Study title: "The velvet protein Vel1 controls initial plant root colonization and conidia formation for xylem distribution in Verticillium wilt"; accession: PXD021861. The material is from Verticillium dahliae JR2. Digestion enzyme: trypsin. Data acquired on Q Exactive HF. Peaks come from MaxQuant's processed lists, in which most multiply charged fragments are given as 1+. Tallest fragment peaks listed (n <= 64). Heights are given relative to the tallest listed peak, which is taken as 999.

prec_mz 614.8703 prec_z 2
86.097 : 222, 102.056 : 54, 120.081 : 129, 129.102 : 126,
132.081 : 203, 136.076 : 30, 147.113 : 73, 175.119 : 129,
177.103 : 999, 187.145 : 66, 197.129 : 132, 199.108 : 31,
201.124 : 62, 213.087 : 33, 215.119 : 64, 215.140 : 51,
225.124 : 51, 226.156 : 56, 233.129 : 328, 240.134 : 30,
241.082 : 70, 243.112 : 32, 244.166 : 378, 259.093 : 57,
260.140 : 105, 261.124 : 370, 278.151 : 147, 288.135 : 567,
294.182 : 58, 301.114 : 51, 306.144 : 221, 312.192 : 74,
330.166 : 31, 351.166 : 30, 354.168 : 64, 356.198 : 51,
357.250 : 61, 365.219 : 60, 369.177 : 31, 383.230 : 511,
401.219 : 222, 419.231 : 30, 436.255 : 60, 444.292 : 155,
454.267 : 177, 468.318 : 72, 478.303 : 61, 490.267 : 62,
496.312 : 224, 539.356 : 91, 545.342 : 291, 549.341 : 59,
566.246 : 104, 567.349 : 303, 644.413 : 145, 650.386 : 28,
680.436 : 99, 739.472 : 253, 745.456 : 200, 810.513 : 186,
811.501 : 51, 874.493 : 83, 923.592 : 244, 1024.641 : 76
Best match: [+57.0215]-FTIAPTLAIPK, probable
Mods: carbamidomethylation on the N-terminus; Formula: C59H97N13O15; Bond coverage: 7 of 10; Source protein: acetyl-CoA C-acetyltransferase (BJF96_g4310, A0A2J8ECN1); Observed mass: 1227.726 Da
Fragment assignments: 86.097 = immonium L/I, 120.081 = immonium F, 129.102 = y1-H2O, 147.113 = y1, 177.103 = a1, 187.145 = internal-TI-CO, 197.129 = internal-TI-H2O, 199.108 = internal-PT, 215.140 = internal-TI, 226.156 = y2-H2O, 244.166 = y2, 278.151 = a2, 288.135 = b2-H2O, 294.182 = internal-PTL-H2O, 306.144 = b2, 312.192 = internal-PTL, 357.250 = y3, 383.230 = internal-TIAP, 401.219 = b3-H2O, 419.231 = b3, 490.267 = b4, 496.312 = internal-PTLAI, 739.472 = y7, 810.513 = y8, 923.592 = y9, 1024.641 = y10